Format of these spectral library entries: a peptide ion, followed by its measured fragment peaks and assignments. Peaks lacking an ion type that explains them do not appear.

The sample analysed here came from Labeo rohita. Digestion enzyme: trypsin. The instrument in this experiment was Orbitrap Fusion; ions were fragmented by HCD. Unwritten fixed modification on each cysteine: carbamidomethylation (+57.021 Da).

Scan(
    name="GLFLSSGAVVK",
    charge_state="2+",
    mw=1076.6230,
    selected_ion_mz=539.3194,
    moz=np.array([120.079, 129.101, 130.085, 143.116, 147.111, 171.111, 228.134, 246.179, 303.128, 318.179, 473.306, 647.365, 760.450, 907.510]),
    RelativeIntensity=np.array([100, 17, 8, 30, 19, 12, 5, 8, 7, 24, 6, 61, 34, 15]),
    label=["imm. F", "y1-H2O", "y1-NH3", "a2", "y1", "b2", "internal-GAV", "y2", "internal-SSGA", "b3", "y5", "y7", "y8", "y9"]
)
Confidence in the match: confident

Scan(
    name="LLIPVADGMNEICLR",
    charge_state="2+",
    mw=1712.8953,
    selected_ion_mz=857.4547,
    moz=np.array([102.054, 169.132, 175.117, 197.127, 199.179, 211.142, 227.173, 268.163, 340.258, 383.189, 440.212, 448.232, 561.314, 687.823, 690.366, 744.369, 804.393, 935.423, 992.456, 1107.480, 1178.515, 1277.594, 1374.636]),
    RelativeIntensity=np.array([7, 35, 9, 31, 36, 5, 83, 12, 5, 17, 8, 10, 9, 75, 7, 13, 10, 10, 41, 35, 63, 17, 100]),
    label=["imm. E", "internal-PV-CO", "y1", "internal-PV", "a2", "internal-IP", "b2", "internal-PVA", "b3", "internal-PVAD", "internal-PVADG", "y3", "y4", "y12^2+", "y5", "y13^2+", "y6", "y7", "y8", "y9", "y10", "y11", "y12"]
)
Confidence in the match: confident

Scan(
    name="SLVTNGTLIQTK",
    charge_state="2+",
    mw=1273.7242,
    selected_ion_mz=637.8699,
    moz=np.array([129.101, 130.085, 147.112, 173.127, 197.128, 201.122, 215.138, 248.159, 273.119, 300.190, 358.207, 359.192, 376.217, 383.228, 401.237, 489.300, 529.298, 602.384, 703.430, 760.452, 856.481, 857.467, 874.494, 957.529, 958.521, 975.540, 1056.590, 1057.584, 1074.607]),
    RelativeIntensity=np.array([5, 4, 9, 97, 5, 100, 26, 12, 4, 15, 12, 11, 21, 4, 6, 18, 3, 12, 7, 29, 4, 5, 36, 7, 11, 73, 4, 5, 24]),
    label=["y1-H2O", "y1-NH3", "y1", "a2", "internal-TL-H2O", "b2", "internal-TL", "y2", "internal-TNG", "b3", "y3-H2O", "y3-NH3", "y3", "b4-H2O", "b4", "y4", "y10-NH3^2+", "y5", "y6", "y7", "y8-H2O", "y8-NH3", "y8", "y9-H2O", "y9-NH3", "y9", "y10-H2O", "y10-NH3", "y10"]
)
Confidence in the match: confident

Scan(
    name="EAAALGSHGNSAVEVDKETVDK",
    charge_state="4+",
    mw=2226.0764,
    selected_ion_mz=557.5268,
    moz=np.array([102.054, 110.070, 115.086, 129.101, 130.085, 143.080, 147.112, 173.091, 183.075, 185.127, 201.086, 201.122, 254.112, 262.138, 313.185, 325.149, 360.196, 417.713, 462.251, 467.247, 531.767, 543.267, 543.599, 572.276, 591.286, 628.976, 652.653, 660.339, 676.338, 719.388, 745.865, 834.415, 886.428, 933.484, 1062.523]),
    RelativeIntensity=np.array([32, 30, 17, 67, 28, 15, 64, 53, 29, 16, 21, 19, 61, 35, 35, 58, 16, 20, 16, 23, 16, 31, 36, 20, 100, 72, 16, 17, 27, 34, 31, 51, 22, 34, 53]),
    label=["a1", "imm. H", "internal-AA-CO", "y1-H2O", "y1-NH3", "internal-AA", "y1", "a2", "b2-H2O", "internal-AL", "b2", "internal-TV", "b3-H2O", "y2", "internal-AALG", "b4-H2O", "y6^2+", "y7^2+", "y4", "y8^2+", "y9^2+", "y15^3+", "y15^3+ iso1", "y16^3+", "y17^3+", "y18^3+", "y19^3+", "y12^2+", "y20^3+", "y6", "y14^2+", "y7", "y17^2+", "y8", "y9"]
)
Confidence in the match: confident

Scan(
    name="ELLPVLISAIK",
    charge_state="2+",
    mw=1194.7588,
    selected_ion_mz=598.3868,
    moz=np.array([129.101, 147.111, 169.132, 197.127, 201.122, 215.137, 225.122, 243.132, 260.194, 310.210, 356.213, 385.240, 418.263, 420.778, 531.342, 581.358, 644.428, 743.496, 840.547, 953.638]),
    RelativeIntensity=np.array([6, 9, 25, 23, 12, 61, 10, 60, 6, 13, 5, 5, 11, 42, 14, 10, 41, 15, 100, 9]),
    label=["y1-H2O", "y1", "internal-PV-CO", "internal-PV", "internal-IS", "a2", "b2-H2O", "b2", "y2", "internal-LPV", "b3", "internal-LISA", "y4", "y8^2+", "y5", "internal-PVLISA", "y6", "y7", "y8", "y9"]
)
Confidence in the match: confident